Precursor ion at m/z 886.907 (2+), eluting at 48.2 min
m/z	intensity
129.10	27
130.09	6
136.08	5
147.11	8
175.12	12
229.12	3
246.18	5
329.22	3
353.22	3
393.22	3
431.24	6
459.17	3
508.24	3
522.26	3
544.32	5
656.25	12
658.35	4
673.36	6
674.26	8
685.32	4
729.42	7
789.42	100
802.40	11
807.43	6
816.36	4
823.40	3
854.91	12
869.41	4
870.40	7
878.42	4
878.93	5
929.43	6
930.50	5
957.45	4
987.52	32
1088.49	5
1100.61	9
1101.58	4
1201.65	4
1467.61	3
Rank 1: KLEEEEQAMYEM[+15.9949]VK
Conf.: strong
Theoretical neutral mass: 1771.8008 Da
Explained intensity: 27%
Backbone bonds with an ion: 6 of 13
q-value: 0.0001
Species: Homo sapiens
Precursor neutral mass: 1771.799 Da
Residues the ladder does not order: K1-A8
Ion assignments: {"129.10": "y1-H2O", "130.09": "y1-NH3", "136.08": "imm(Y)", "147.11": "y1", "246.18": "y2", "329.22": "y3-CH4SO", "353.22": "b3-H2O", "393.22": "y3", "522.26": "y4", "685.32": "y5", "816.36": "y6", "823.40": "y7-CH4SO", "854.91": "p-CH4SO++", "957.45": "b8", "1088.49": "b9"}

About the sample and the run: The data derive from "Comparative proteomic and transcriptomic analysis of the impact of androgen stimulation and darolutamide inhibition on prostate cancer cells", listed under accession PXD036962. The sample was prepared from Homo sapiens. The enzyme used for digestion was trypsin. Setup: Q Exactive Plus, HCD.